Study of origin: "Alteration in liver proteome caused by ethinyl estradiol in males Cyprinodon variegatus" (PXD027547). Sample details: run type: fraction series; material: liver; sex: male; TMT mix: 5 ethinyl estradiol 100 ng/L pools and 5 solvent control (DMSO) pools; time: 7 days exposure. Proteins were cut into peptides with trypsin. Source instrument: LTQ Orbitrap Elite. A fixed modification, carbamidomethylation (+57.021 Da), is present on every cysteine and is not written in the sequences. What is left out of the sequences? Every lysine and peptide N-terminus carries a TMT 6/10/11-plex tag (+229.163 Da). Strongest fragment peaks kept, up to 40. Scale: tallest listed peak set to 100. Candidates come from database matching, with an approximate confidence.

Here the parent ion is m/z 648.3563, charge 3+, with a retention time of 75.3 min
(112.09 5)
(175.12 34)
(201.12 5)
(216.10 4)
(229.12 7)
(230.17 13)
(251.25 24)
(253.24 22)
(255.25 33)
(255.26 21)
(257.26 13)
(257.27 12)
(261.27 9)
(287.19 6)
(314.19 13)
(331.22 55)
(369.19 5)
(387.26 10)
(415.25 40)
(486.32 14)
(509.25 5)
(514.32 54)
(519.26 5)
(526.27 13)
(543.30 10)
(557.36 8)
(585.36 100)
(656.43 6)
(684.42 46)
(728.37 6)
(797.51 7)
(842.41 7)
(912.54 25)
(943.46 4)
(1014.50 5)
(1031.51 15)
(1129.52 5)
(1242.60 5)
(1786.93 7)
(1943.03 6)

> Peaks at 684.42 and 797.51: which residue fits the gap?
A gap of 113.09 fits leucine or isoleucine (L/I), residue mass 113.08.

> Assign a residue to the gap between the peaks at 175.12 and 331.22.
A gap of 156.10 fits arginine (R), residue mass 156.10.

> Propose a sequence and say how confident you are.
GQVAVLDATNTTPDRR
Match confidence: 0.99

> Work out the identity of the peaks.
585.36 [b4]; 331.22 [y2]; 514.32 [b3]; 684.42 [b5]; 415.25 [b2]; 175.12 [y1]; 912.54 [b7]; 486.32 [a3]; 230.17 [cleaved tag]; 314.19 [y2-NH3]; 526.27 [y4-NH3]; 387.26 [a2]; 543.30 [y4]; 557.36 [a4]; 797.51 [b6]; 842.41 [y7-NH3]; 229.12 [internal LD]; 287.19 [b1]; 728.37 [y6-NH3]; 656.43 [a5]; 1129.52 [y10-NH3]; 112.09 [imm. R-NH3]; 201.12 [internal LD-CO]; 1242.60 [y11-NH3]; 1014.50 [y9-NH3]; 369.19 [internal PDR]; 216.10 [internal TN]; 943.46 [y8-NH3]

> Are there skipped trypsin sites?
The count is 1, after R15.

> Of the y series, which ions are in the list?
y1, y2 and y4.

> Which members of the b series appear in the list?
b1, b2, b3, b4, b5, b6 and b7.

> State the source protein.
6-phosphofructo-2-kinase/fructose-2,6-bisphosphatase-like (A0A3Q2DUV8), residues 124 to 139; it is shared, with other genes numbering 1.